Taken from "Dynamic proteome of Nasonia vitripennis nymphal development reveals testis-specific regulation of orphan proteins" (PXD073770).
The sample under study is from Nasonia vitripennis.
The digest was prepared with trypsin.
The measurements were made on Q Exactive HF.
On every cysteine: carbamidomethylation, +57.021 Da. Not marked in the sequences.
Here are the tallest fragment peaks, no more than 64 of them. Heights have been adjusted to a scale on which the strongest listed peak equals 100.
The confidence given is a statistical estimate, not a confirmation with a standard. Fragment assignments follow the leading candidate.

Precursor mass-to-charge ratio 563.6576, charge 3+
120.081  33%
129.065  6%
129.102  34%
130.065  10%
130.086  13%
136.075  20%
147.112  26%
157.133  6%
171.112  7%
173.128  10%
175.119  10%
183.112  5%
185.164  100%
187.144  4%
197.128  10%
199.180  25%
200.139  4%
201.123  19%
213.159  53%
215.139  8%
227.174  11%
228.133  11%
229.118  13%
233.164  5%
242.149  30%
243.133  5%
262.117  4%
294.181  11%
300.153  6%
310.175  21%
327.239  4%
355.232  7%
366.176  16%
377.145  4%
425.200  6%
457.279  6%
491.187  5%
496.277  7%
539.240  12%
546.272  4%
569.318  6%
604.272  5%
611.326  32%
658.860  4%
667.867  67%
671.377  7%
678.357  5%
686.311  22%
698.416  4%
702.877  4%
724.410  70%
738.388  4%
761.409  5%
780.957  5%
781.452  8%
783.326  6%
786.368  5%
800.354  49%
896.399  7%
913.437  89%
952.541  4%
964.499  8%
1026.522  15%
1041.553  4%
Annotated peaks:
  147.112 y(1)
  294.181 y(2)
  496.277 y(4)
  964.499 y(8)
  611.326 y(10)^2
  667.867 y(11)^2
  724.410 y(12)^2
  780.957 y(13)^2
  129.065 b(2)
  242.149 b(3)
  355.232 b(4)
  129.102 y(1)-H2O
  130.086 y(1)-NH3
  658.860 y(11)-H2O^2
  327.239 a(4)
  120.081 imm F
  781.452 y(13)^2+i
Shortlist:
1. GAILITRPELETTFK (99%)
PTMs: none
Formula: C77H129N19O23
Theoretical neutral mass: 1687.9509 Da
Error: +0.1 ppm
Intensity explained: 36%
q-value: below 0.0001
Source protein: Uncharacterized protein (A0A7M7J117)
Species: Nasonia vitripennis
Order not shown by the fragments: G1-A2, T6-R7, P8-E11
Looks chimeric with: VLLNFNDYK, charge 2, m/z 563.30; its peaks: b(2) 213.159, y(2) 310.175, y(3) 425.200, y(4) 539.240, y(5) 686.311, y(6) 800.354, y(7) 913.437, y(8) 1026.522